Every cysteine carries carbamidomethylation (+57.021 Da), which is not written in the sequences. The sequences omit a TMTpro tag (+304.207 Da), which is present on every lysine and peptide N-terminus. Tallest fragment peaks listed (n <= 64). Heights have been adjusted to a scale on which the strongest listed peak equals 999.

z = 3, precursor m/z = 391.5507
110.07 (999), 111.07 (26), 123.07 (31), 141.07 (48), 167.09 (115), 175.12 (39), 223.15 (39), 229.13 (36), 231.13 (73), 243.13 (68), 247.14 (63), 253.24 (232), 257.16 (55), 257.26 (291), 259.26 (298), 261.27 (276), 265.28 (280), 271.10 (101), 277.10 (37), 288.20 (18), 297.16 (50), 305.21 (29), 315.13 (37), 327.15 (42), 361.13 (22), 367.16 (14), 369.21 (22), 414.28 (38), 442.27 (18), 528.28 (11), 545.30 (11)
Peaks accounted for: 288.20 y2; 545.30 y4; 442.27 b1; 257.16 b2 2+; 528.28 y4-NH3; 414.28 a1; 315.13 internal-ADQ; 110.07 imm H; 305.21 intact tag
Top hit: HADQEIR - 0.99
Mods: only the fixed ones
Theoretical neutral mass: 1171.6270 Da
Mass error: +2.8 ppm
Intensity explained: 36%
Observed mass: 1171.630 Da

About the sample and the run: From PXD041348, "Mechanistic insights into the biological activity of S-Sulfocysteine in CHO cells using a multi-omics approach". Sample origin: Cricetulus griseus. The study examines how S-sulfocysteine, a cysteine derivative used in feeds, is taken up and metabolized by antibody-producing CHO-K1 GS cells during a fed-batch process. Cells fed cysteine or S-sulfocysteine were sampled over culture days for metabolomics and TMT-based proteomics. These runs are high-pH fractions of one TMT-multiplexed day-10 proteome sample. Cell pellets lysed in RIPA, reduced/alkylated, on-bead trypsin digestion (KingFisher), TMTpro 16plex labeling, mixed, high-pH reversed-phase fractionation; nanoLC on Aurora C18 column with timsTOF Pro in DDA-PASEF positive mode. Sample conditions: run type: fraction series; strain: CHO-K1 GS; material: cells; extract: tryptic peptides, high pH reversed-phase fraction; fraction: fraction 1. The sample was digested using trypsin. Acquired on timsTOF Pro.